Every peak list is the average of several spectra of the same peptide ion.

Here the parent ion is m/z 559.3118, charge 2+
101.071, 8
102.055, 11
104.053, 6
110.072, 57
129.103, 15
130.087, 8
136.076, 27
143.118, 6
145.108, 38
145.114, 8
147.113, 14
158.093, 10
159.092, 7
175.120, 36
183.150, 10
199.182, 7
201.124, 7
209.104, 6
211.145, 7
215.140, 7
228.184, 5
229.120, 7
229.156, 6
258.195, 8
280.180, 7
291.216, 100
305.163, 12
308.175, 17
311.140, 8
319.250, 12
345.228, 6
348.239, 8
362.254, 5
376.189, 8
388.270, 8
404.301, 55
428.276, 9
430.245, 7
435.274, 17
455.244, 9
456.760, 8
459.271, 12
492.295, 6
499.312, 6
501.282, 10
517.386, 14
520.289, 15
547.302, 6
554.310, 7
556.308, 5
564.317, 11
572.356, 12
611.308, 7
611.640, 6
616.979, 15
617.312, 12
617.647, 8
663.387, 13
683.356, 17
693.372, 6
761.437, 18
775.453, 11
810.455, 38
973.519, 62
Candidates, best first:
#1 [iTRAQ4plex]-YFVELFR (0.99)
Molecular formula: C53[13C]3H80N11[15N]O12 | Calculated monoisotopic mass: 1116.6090 Da | Share of listed intensity explained: 30% | Order not fixed by the main ion series: L5-F6
Matched peaks: 175.120 y1, 435.274 y3, 564.317 y4, 663.387 y5, 810.455 y6, 308.175 b1, 455.244 b2, 554.310 b3, 683.356 b4, 158.093 y1-NH3, 305.163 y2-NH3, 280.180 a1, 376.189 internal FVE, 102.055 imm. E, 136.076 imm. Y, 145.108 whole tag

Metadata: Species of origin: Plasmodium falciparum. Fragmentation = HCD.